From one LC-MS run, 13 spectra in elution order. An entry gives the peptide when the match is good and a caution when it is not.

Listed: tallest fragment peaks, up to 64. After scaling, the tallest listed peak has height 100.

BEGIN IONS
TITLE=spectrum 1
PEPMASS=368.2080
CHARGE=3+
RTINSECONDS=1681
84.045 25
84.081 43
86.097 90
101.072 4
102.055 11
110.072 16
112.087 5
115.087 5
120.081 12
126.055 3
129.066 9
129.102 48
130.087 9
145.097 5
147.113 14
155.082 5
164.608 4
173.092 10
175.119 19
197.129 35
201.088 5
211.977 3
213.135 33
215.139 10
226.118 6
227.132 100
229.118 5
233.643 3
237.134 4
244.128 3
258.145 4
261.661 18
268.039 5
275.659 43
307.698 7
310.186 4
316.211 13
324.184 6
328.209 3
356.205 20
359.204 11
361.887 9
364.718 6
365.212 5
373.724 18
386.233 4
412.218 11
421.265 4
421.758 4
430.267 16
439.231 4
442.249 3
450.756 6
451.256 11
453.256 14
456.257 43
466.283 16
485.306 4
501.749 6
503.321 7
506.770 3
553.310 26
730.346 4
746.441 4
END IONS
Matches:
- GR[+14.0157]GAPPPPPSR (very likely)
Explained peaks:
| m/z | ion |
|---|---|
| 175.119 | y1 |
| 359.204 | y3 |
| 456.257 | y4 |
| 553.310 | y5 |
| 356.205 | b4 |
| 453.256 | b5 |
| 227.132 | b5^2 |
| 275.659 | b6^2 |
| 324.184 | b7^2 |
| 439.231 | y4-17 |
| 328.209 | a4 |
| 226.118 | int GAP |
| 112.087 | immonium R-17 |

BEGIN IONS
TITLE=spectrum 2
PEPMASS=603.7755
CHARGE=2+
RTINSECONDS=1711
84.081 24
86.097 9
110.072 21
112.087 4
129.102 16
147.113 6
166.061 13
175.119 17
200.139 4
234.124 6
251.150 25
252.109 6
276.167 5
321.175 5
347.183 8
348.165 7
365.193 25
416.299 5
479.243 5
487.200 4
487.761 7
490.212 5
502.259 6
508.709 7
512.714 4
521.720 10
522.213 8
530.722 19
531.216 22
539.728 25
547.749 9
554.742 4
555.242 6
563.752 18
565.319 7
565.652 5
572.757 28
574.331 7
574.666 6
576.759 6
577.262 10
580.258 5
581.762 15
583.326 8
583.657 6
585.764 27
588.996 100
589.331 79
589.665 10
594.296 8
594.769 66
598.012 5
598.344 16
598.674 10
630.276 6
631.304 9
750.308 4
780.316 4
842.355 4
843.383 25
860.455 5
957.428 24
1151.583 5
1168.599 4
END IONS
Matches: none found

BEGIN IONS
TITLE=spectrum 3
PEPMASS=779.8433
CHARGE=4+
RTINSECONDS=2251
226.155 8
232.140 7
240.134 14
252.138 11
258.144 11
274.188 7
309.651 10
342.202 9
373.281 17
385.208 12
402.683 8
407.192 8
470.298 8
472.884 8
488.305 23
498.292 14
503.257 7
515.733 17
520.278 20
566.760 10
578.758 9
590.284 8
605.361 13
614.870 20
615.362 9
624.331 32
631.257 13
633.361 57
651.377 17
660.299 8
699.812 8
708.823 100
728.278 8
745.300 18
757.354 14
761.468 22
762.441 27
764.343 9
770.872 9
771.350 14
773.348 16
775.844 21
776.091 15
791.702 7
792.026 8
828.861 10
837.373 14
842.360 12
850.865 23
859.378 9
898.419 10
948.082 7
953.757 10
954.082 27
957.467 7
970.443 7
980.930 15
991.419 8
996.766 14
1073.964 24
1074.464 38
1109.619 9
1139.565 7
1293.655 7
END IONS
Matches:
- LETVDPGGGGSWGADQEAPDPNSLSPSPQGR, carrying a calcium ion in place of two protons (+37.947 Da) at an undetermined site (long shot)
Explained peaks:
| m/z | ion |
|---|---|
| 232.140 | y2 |
| 1139.565 | y11 |
| 859.378 | y16^2 |
| 980.930 | y19^2 |
| 1073.964 | y20^2 |
| 970.443 | b11 |
| 850.865 | y16-17^2 |
| 1074.464 | y20^2 iso1 |

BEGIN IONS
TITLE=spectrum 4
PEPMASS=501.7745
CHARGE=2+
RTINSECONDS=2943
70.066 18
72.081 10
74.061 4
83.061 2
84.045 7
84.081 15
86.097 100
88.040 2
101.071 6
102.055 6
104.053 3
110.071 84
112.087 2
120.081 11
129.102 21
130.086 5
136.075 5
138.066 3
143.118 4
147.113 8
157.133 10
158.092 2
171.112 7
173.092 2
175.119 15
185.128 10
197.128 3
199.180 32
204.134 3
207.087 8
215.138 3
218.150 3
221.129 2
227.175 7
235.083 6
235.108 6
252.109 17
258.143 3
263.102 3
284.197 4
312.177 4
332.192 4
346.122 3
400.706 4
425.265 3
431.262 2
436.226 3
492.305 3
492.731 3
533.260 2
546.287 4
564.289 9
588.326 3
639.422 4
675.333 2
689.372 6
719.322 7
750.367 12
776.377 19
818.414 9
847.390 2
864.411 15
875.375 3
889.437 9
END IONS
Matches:
- LITEDVQGK (very likely)
Explained peaks:
| m/z | ion |
|---|---|
| 147.113 | y1 |
| 204.134 | y2 |
| 332.192 | y3 |
| 431.262 | y4 |
| 546.287 | y5 |
| 675.333 | y6 |
| 776.377 | y7 |
| 227.175 | b2 |
| 129.102 | y1-18 |
| 130.086 | y1-17 |
| 436.226 | y8-18^2 |
| 199.180 | a2 |
| 346.122 | int TED |
| 72.081 | immonium V |
| 74.061 | immonium T |
| 84.045 | immonium E-18 |
| 84.081 | immonium K-17 |
| 86.097 | immonium L/I |
| 88.040 | immonium D |
| 101.071 | immonium Q |
| 102.055 | immonium E |

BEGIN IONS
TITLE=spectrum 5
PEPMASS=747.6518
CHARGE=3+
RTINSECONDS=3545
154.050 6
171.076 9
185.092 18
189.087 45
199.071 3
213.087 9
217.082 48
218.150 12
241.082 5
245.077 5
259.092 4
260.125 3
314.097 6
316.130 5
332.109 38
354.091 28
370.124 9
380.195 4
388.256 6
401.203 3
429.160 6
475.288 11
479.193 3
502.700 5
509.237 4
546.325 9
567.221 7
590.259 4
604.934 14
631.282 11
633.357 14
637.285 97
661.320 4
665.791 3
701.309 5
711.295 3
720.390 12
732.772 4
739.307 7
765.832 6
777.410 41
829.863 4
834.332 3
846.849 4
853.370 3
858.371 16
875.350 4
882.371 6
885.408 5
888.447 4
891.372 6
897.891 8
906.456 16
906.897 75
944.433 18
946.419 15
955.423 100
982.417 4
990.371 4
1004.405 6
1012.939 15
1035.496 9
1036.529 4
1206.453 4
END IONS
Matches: unidentified

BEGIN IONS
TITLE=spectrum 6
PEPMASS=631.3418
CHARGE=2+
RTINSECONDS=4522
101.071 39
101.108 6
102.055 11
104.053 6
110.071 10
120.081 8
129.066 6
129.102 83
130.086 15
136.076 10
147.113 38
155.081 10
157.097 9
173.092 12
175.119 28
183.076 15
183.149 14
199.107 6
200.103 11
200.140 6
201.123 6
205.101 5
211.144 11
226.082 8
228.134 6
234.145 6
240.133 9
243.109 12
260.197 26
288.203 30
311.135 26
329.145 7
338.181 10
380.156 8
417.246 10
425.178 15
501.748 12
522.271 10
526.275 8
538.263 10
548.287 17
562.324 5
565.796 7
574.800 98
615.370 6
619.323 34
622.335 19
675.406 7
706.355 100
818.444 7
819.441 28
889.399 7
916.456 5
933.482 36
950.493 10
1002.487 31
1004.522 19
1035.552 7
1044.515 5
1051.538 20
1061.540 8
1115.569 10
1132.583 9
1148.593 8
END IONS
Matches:
- LPTGQISGPEIK with a sodium ion in place of a proton (+21.982 Da); the site is not settled (toss-up)
Explained peaks:
| m/z | ion |
|---|---|
| 147.113 | y1 |
| 260.197 | y2 |
| 950.493 | y9 |
| 1051.538 | y10 |
| 526.275 | y10^2 |
| 1148.593 | y11 |
| 574.800 | y11^2 |
| 211.144 | b2 |
| 1002.487 | b10 |
| 1115.569 | b11 |
| 129.102 | y1-18 |
| 130.086 | y1-17 |
| 565.796 | y11-18^2 |
| 183.149 | a2 |
| 622.335 | precursor-18^2 |
| 101.071 | immonium Q |
| 101.108 | immonium K |

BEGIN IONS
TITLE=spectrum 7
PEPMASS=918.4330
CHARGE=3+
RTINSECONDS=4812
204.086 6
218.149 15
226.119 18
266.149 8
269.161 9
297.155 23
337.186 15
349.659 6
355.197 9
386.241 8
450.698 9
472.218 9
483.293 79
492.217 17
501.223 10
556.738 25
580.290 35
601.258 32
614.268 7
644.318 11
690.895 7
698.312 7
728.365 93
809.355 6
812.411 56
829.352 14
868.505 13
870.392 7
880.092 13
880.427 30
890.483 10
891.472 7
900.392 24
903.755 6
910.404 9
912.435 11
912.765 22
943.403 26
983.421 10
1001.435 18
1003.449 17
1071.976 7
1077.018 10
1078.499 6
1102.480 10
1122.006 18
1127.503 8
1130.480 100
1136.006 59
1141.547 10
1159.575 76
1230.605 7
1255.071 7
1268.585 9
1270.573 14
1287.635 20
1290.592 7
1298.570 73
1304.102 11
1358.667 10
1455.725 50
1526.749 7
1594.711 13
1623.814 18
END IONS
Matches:
- DRAEEPMATEPAPAGAPGDLGSQPPAAK with a sodium ion in place of a proton (+21.982 Da); the site is not settled (very likely)
Explained peaks:
| m/z | ion |
|---|---|
| 218.149 | y2 |
| 386.241 | y4 |
| 483.293 | y5 |
| 1159.575 | y12 |
| 580.290 | y12^2 |
| 1230.605 | y13 |
| 1287.635 | y14 |
| 644.318 | y14^2 |
| 1358.667 | y15 |
| 1455.725 | y16 |
| 728.365 | y16^2 |
| 1526.749 | y17 |
| 1623.814 | y18 |
| 812.411 | y18^2 |
| 1077.018 | y23^2 |
| 1141.547 | y24^2 |
| 880.092 | y27^3 |
| 472.218 | b4 |
| 601.258 | b5 |
| 698.312 | b6 |
| 349.659 | b6^2 |
| 829.352 | b7 |
| 900.392 | b8 |
| 450.698 | b8^2 |
| 1001.435 | b9 |
| 501.223 | b9^2 |
| 1130.480 | b10 |
| 614.268 | b11^2 |
| 1298.570 | b12 |
| 1594.711 | b16 |
| 943.403 | b19^2 |
| 1071.976 | b22^2 |
| 1136.006 | b23^2 |
| 1268.585 | b26^2 |
| 1304.102 | b27^2 |
| 983.421 | b9-18 |
| 492.217 | b9-18^2 |
| 556.738 | b10-18^2 |
| 1127.503 | b23-17^2 |
| 1102.480 | a10 |
| 1270.573 | a12 |
| 912.435 | precursor-18^3 |
| 912.765 | precursor-17^3 |
| 226.119 | int QP |
| 266.149 | int PAP |
| 297.155 | int APAG |
| 337.186 | int PAPA |
| 880.427 | y27^3 iso1 |

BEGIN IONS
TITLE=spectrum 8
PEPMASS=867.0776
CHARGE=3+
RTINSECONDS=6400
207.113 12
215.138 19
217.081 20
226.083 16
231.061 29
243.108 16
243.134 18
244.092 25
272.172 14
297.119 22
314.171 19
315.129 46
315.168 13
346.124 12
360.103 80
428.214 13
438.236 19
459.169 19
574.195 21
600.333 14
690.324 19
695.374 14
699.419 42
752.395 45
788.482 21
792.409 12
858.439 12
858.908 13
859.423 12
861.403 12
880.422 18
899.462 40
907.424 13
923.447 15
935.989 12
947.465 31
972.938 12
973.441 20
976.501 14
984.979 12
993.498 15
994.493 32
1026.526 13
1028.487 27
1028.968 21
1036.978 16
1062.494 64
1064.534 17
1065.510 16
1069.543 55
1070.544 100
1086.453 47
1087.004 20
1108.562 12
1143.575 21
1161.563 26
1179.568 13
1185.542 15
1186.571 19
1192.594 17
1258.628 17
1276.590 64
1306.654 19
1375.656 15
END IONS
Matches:
- ENALVQMADGNQAQLAMSHLNGHK and a sodium ion in place of a proton (+21.982 Da), position not fixed by the fragments (toss-up)
Explained peaks:
| m/z | ion |
|---|---|
| 792.409 | y7 |
| 923.447 | y8 |
| 994.493 | y9 |
| 1306.654 | y12 |
| 907.424 | y17^2 |
| 972.938 | y18^2 |
| 1036.978 | y19^2 |
| 244.092 | b2 |
| 315.129 | b3 |
| 428.214 | b4 |
| 226.083 | b2-18 |
| 297.119 | b3-18 |
| 861.403 | precursor-17^3 |
| 973.441 | y18^2 iso1 |

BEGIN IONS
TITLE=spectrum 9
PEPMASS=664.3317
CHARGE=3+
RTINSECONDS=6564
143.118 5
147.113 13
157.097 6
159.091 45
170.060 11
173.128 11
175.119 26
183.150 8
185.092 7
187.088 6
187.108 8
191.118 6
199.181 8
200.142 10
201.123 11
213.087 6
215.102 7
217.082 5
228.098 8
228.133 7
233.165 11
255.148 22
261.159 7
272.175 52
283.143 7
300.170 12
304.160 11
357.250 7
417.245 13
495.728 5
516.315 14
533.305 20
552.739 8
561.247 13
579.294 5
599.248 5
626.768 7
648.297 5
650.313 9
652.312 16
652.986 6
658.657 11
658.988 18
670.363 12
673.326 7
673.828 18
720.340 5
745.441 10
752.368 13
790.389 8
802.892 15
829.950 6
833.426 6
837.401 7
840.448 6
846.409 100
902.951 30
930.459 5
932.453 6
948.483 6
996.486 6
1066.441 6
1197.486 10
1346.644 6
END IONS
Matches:
- WLSTSIPEAQWHSSLAR with a sodium ion in place of a proton (+21.982 Da) (unlocalised) (very likely)
Explained peaks:
| m/z | ion |
|---|---|
| 175.119 | y1 |
| 533.305 | y5 |
| 670.363 | y6 |
| 652.312 | y11^2 |
| 752.368 | y13^2 |
| 802.892 | y14^2 |
| 846.409 | y15^2 |
| 902.951 | y16^2 |
| 300.170 | b2 |
| 837.401 | y15-18^2 |
| 272.175 | a2 |
| 658.657 | precursor-17^3 |
| 173.128 | int LS-28 |
| 201.123 | int LS |
| 159.091 | immonium W |
| 658.988 | precursor-17^3 iso1 |

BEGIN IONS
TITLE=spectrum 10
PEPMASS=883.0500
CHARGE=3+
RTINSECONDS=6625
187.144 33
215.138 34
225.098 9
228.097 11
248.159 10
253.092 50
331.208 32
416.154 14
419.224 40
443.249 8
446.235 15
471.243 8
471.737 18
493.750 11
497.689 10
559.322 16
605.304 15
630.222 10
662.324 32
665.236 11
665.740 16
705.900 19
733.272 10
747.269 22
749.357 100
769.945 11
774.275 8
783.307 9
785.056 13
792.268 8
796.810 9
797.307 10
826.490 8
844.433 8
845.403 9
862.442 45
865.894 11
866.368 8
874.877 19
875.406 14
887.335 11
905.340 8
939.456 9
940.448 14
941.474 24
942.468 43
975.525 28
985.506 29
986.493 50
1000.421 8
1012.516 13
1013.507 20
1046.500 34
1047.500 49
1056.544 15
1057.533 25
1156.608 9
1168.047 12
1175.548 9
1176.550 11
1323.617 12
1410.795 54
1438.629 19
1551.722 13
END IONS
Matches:
- DHYKDFGGDVAAYVAPTNDLNGVR with an iron(III) ion in place of three protons (+52.911 Da); the site is not settled (toss-up)
Explained peaks:
| m/z | ion |
|---|---|
| 331.208 | y3 |
| 985.506 | y9 |
| 1056.544 | y10 |
| 253.092 | b2 |
| 416.154 | b3 |
| 665.236 | b12^2 |
| 225.098 | a2 |
| 665.740 | b12^2 iso1 |

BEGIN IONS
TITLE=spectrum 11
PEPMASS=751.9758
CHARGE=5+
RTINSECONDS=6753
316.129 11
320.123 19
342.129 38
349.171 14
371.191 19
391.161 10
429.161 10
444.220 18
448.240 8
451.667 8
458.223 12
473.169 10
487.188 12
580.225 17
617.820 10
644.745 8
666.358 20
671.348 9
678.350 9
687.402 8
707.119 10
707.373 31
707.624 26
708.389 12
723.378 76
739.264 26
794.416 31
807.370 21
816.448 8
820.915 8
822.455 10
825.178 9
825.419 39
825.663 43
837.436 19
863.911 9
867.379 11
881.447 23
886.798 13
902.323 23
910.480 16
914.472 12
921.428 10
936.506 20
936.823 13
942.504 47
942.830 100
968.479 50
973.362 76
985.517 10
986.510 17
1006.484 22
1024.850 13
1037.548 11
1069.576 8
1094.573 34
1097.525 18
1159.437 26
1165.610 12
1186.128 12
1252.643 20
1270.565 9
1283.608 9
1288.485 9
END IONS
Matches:
- LQESPEDMPAGQTPHTVILFAHNDLVDKVQPGDR via the M+1 peak (toss-up)
Explained peaks:
| m/z | ion |
|---|---|
| 444.220 | y4 |
| 671.348 | y6 |
| 914.472 | y8 |
| 678.350 | y12^2 |
| 1186.128 | y21^2 |
| 942.504 | y26^3 |
| 371.191 | b3 |
| 458.223 | b4 |
| 942.830 | y26^3 iso1 |

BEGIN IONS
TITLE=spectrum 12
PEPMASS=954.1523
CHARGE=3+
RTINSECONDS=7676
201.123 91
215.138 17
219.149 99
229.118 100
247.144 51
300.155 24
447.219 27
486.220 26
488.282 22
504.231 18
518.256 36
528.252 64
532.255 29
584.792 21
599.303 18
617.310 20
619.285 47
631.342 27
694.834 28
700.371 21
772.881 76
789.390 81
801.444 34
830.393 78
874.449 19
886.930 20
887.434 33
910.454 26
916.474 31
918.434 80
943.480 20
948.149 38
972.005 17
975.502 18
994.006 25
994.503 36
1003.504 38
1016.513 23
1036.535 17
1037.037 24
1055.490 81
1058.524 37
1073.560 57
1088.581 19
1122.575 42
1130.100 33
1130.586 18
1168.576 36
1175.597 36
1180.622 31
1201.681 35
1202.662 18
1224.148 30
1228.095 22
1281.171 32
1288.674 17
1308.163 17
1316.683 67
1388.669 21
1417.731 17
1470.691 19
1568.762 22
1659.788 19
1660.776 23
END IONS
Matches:
- LSDSTLKETLLN[+0.9840]GVGYLHEGLSPMER (near certain)
Explained peaks:
| m/z | ion |
|---|---|
| 532.255 | y4 |
| 619.285 | y5 |
| 789.390 | y7 |
| 918.434 | y8 |
| 1055.490 | y9 |
| 528.252 | y9^2 |
| 1168.576 | y10 |
| 584.792 | y10^2 |
| 1388.669 | y12 |
| 694.834 | y12^2 |
| 772.881 | y14^2 |
| 1659.788 | y15 |
| 830.393 | y15^2 |
| 886.930 | y16^2 |
| 943.480 | y17^2 |
| 994.006 | y18^2 |
| 1058.524 | y19^2 |
| 1122.575 | y20^2 |
| 201.123 | b2 |
| 504.231 | b5 |
| 617.310 | b6 |
| 874.449 | b8 |
| 975.502 | b9 |
| 1088.581 | b10 |
| 1201.681 | b11 |
| 1316.683 | b12 |
| 972.005 | b18^2 |
| 1036.535 | b19^2 |
| 1470.691 | y13-17 |
| 486.220 | b5-18 |
| 599.303 | b6-18 |
| 948.149 | precursor-18^3 |
| 215.138 | int TL |
| 229.118 | int LN[+0.9840] |
| 300.155 | int EGL |
| 887.434 | y16^2 iso1 |
| 994.503 | y18^2 iso1 |
| 1037.037 | b19^2 iso1 |

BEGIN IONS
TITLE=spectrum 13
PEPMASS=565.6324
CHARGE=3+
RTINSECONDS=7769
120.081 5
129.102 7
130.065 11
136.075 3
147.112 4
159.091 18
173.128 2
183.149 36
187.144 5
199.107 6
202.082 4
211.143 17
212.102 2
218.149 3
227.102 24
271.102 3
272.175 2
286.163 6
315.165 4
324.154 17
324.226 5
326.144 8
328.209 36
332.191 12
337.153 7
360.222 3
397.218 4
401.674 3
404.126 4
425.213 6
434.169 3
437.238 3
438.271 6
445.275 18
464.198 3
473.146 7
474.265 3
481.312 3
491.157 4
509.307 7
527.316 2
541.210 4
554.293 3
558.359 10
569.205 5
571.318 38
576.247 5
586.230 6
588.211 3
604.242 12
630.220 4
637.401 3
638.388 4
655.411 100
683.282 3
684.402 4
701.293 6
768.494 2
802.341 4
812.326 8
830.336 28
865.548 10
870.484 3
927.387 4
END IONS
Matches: unidentified

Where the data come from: Species listed for the study: Homo sapiens and Mus musculus. Protease used: trypsin. These spectra were measured on Q Exactive.